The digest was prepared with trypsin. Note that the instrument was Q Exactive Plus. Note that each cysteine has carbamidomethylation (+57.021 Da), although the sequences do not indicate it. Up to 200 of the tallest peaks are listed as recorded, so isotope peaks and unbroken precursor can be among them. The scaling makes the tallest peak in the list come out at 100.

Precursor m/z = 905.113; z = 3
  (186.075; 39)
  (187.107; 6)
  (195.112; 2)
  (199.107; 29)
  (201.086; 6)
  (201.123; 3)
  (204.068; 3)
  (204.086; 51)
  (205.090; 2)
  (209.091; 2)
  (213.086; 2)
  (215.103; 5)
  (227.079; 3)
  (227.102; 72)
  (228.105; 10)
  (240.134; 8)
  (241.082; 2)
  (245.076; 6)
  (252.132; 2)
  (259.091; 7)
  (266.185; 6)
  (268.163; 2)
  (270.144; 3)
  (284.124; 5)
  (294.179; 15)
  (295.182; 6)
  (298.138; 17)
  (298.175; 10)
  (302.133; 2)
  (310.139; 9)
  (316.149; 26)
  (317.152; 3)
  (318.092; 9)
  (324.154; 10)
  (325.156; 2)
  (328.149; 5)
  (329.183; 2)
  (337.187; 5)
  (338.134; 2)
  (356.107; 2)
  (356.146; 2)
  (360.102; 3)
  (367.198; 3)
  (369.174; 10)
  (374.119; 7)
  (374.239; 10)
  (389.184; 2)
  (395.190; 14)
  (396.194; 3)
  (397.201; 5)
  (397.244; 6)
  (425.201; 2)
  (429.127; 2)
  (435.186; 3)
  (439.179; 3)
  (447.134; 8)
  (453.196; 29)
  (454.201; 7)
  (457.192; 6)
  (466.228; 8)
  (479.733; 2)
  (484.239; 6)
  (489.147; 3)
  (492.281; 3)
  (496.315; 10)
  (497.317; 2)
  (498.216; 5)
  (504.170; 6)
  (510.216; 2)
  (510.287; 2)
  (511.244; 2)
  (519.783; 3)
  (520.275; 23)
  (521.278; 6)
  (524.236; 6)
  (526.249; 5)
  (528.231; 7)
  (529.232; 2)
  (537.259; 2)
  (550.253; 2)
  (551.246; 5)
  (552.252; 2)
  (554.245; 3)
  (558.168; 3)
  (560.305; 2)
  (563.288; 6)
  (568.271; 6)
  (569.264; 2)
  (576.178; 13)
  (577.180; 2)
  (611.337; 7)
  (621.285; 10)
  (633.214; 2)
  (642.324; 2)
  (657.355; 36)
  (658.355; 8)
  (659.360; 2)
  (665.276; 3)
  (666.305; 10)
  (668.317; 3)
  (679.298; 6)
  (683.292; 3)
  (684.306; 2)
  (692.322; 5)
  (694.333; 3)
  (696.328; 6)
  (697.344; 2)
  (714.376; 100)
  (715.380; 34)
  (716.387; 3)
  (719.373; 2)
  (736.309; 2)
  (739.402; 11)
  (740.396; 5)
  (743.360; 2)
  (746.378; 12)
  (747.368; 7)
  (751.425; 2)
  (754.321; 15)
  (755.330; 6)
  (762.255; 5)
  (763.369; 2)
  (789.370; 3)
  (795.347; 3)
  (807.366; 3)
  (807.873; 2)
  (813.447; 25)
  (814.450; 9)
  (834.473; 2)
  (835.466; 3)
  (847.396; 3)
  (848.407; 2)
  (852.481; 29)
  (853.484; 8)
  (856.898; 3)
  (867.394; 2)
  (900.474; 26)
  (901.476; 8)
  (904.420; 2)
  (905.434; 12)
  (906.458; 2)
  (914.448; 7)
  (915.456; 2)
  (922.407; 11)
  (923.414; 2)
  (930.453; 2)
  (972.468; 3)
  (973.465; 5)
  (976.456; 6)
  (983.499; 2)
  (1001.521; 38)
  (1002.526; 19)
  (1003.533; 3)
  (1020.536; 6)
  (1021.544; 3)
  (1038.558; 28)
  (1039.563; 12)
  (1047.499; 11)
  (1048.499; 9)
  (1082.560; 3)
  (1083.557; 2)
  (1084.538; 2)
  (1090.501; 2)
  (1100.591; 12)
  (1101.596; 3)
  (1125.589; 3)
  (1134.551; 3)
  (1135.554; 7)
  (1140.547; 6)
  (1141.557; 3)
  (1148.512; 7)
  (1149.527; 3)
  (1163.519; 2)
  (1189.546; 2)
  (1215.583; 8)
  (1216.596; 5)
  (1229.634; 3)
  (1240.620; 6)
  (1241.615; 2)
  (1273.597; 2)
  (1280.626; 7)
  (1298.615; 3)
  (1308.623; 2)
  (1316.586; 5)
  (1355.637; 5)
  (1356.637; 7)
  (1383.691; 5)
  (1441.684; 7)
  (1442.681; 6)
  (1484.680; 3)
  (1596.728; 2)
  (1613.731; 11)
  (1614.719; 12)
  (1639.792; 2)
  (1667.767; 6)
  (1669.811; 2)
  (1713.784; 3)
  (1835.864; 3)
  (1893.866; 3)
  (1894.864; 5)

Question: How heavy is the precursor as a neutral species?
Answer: M = (m/z − 1.00728) × 3 = 2712.317 Da.

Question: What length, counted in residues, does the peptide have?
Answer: 25 residues long.

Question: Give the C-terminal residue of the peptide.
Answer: That is lysine (K).

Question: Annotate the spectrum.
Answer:
199.107 b(2)
284.124 int PGE
298.175 b(3)
318.092 int SDD
329.183 y(6)^2
356.107 int DEE-18
360.102 int DDE
374.119 int DEE
374.239 y(3)
397.244 b(4)
447.134 int SDDE
489.147 int DDEE
496.315 b(5)
497.317 b(5)+i
504.170 int WSDD
560.305 y(5)
611.337 b(6)
657.355 y(6)
658.355 y(6)+i
659.360 y(6)+2i
697.344 y(7)-17
714.376 y(7)
715.380 y(7)+i
716.387 y(7)+2i
739.402 b(7)
813.447 y(8)
814.450 y(8)+i
834.473 b(8)-18
852.481 b(8)
853.484 b(8)+i
900.474 y(9)
901.476 y(9)+i
1001.521 y(10)
1002.526 y(10)+i
1003.533 y(10)+2i
1038.558 b(9)
1039.563 b(9)+i
1100.591 y(11)
1101.596 y(11)+i
1125.589 b(10)
1229.634 y(12)
1240.620 b(11)
1241.615 b(11)+i
1355.637 b(12)
1356.637 b(12)+i
1484.680 b(13)
1613.731 b(14)

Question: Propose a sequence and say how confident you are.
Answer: TPVVVDQLWSDDEEVTSVGPGENIK
Assignment confidence: 99%

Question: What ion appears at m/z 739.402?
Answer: That's b(7) at m/z 739.402, in other words the first 7 residues (TPVVVDQ), charge 1+.